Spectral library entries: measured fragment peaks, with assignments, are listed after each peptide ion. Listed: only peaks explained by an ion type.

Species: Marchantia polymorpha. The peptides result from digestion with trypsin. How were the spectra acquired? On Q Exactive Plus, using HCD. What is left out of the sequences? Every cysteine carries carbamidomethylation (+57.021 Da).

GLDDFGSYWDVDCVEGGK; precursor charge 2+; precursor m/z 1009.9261
120.081	20	Imm-F
129.102	21	y1-18
130.086	9	y1-17
136.075	19	Imm-Y
143.117	31	a2
147.113	17	y1
159.091	5	Imm-W
171.112	28	b2
204.133	9	y2
231.061	6	int(DD)
235.107	6	int(DF-28)
261.155	38	y3
263.101	6	int(DF)
286.139	22	b3
320.123	8	int(DFG)
372.186	11	y4-18
390.197	34	y4
401.166	26	b4
435.151	13	int(DDFG)
489.265	13	y5
504.173	8	int(DCVE)
520.238	12	a5
548.232	18	b5
649.295	30	y6
674.275	7	b7-18
692.288	9	b7
764.322	48	y7
837.345	14	b8-18
855.349	6	b8
863.392	34	y8
978.416	73	y9
1164.494	100	y10
1327.557	52	y11
1414.590	38	y12
1471.609	64	y13
1618.665	12	y14
Estimated probability: 0.99

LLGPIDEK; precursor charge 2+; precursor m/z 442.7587
127.087	4	int(GP-28)
129.102	7	y1-18
130.086	2	y1-17
147.113	5	y1
155.081	8	int(GP)
183.148	4	int(PI-28)
199.180	88	a2
211.144	1	int(PI)
227.175	20	b2
258.144	10	y2-18
268.164	3	int(LGP)
276.155	16	y2
284.196	3	b3
301.162	5	y5^2
326.170	5	int(PID)
329.673	2	y6^2
373.171	2	y3-18
383.191	10	int(GPID)
391.179	17	y3
455.214	2	int(PIDE)
504.266	3	y4
601.318	12	y5
640.331	5	y6-18
658.339	100	y6
771.423	24	y7
Estimated probability: 0.99

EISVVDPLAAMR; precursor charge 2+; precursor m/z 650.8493
102.055	5	a1
159.112	13	int(SV-28)
169.097	2	int(SV-18)
173.128	3	int(IS-28)
175.118	7	y1
183.149	2	int(PL-28)
187.107	15	int(SV)
201.123	4	int(IS)
211.142	2	int(PL)
215.139	64	a2
225.123	9	b2-18
243.133	18	b2
268.165	2	int(SVV-18)
282.182	2	int(PLA)
286.175	3	int(SVV)
312.154	25	b3-18
314.171	2	int(VVD)
329.688	6	y6^2
330.163	7	b3
377.195	4	y3
411.222	17	b4-18
429.232	2	b4
448.232	5	y4
641.343	2	y6-17
658.369	100	y6
773.395	41	y7
872.464	45	y8
971.532	9	y9
1058.563	41	y10
Estimated probability: 0.99

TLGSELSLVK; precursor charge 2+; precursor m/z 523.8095
129.102	10	y1-18
130.086	11	y1-17
143.117	7	int(LG-28)
147.113	19	y1
171.112	2	int(LG)
185.165	3	int(LV-28)
187.144	100	a2
201.123	3	int(LS)
213.159	4	int(LV)
215.139	17	b2
246.181	4	y2
272.159	2	b3
359.266	2	y3
446.293	4	y4
559.379	3	y5
775.453	4	y7
814.460	2	y8-18
832.476	54	y8
Estimated probability: 0.99